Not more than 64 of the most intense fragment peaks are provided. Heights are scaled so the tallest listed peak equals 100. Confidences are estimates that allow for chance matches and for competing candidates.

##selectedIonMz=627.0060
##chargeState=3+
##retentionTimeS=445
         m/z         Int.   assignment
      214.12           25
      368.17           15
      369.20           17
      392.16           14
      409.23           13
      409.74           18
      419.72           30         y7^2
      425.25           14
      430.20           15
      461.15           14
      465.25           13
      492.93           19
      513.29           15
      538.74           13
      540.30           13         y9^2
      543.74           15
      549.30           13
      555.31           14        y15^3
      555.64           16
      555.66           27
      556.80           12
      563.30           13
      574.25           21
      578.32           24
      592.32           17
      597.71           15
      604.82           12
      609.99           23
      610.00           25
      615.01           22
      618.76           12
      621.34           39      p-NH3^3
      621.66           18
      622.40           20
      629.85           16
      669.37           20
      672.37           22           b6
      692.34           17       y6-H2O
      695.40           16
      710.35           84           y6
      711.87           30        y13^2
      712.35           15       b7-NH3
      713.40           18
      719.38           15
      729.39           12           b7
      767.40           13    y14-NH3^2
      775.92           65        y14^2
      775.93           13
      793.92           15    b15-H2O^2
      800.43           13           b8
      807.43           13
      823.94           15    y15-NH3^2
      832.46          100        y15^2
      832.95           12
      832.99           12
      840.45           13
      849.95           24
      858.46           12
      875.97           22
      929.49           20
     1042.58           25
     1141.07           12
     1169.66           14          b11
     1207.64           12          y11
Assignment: SQLKSQGAQLKSYGQQK - firm, 99%
Chemical formula: C80H135N25O27
Monoisotopic mass: 1877.9959 Da
Mass error: +0.1 ppm
Explained intensity: 40%
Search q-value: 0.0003
Order not fixed by the main ion series: S1-Q2, S5-Q6, Q9-L10, S12-K17

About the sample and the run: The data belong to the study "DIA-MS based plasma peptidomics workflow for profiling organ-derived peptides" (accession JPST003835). The sample under study is from Mus musculus. The sample: material: muscle; extract: endogenous peptide extract. The peptides were not produced by a protease digestion step. Instrument used: timsTOF HT.